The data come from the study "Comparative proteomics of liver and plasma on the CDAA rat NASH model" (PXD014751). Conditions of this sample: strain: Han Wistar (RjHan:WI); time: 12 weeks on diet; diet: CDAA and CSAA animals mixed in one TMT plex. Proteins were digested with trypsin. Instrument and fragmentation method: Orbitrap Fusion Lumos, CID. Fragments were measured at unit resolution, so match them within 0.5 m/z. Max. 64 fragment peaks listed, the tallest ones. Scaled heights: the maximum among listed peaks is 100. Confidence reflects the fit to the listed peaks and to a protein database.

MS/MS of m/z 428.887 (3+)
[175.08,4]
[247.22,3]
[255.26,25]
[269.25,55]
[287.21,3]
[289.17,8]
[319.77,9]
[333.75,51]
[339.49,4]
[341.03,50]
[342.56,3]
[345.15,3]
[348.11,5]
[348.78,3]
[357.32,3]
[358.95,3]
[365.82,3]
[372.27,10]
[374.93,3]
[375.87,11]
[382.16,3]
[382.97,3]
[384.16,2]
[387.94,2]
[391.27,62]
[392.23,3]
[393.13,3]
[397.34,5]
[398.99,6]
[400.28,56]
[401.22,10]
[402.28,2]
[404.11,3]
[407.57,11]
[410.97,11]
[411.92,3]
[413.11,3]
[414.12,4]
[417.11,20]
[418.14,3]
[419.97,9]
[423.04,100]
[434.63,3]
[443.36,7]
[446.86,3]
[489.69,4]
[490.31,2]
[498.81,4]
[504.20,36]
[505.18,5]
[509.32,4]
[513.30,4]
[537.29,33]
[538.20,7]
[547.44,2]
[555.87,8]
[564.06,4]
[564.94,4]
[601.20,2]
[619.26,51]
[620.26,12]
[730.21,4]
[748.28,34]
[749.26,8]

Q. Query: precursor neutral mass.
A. 1283.639 Da, found by subtracting 1.00728 from the m/z and multiplying the difference by 3.

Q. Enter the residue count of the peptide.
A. 9 amino acid residues.

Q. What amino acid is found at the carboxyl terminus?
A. Arginine, written R.

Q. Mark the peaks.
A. 175.08 -> y1 +R; 289.17 -> y2 +N; 417.11 -> y3 +Q; 504.20 -> y4 +S; 619.26 -> y5 +D; 748.28 -> y6 +E; 287.21 -> b1 +[TMT6plex]-G; 400.28 -> b2 +I; 537.29 -> b3 +H; 269.25 -> b3++; 391.27 -> b5++ +ED; 498.81 -> b7++ +SQ; 372.27 -> a2; 509.32 -> a3; 333.75 -> b4++ or y8+++; 423.04 -> parent-H2O+++; 401.22 -> b2 M+1; 418.14 -> y3 M+1; 505.18 -> y4 M+1; 538.20 -> b3 M+1; 620.26 -> y5 M+1; 749.26 -> y6 M+1

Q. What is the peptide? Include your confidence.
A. [TMT6plex]-GIHEDSQNR [99%]

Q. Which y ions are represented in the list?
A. y1, y2, y3, y4, y5 and y6.

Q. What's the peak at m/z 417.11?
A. Ion: y3. m/z: 417.11. Corresponds to the last 3 residues (QNR), charge 1+.

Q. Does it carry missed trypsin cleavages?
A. Missed sites: 0.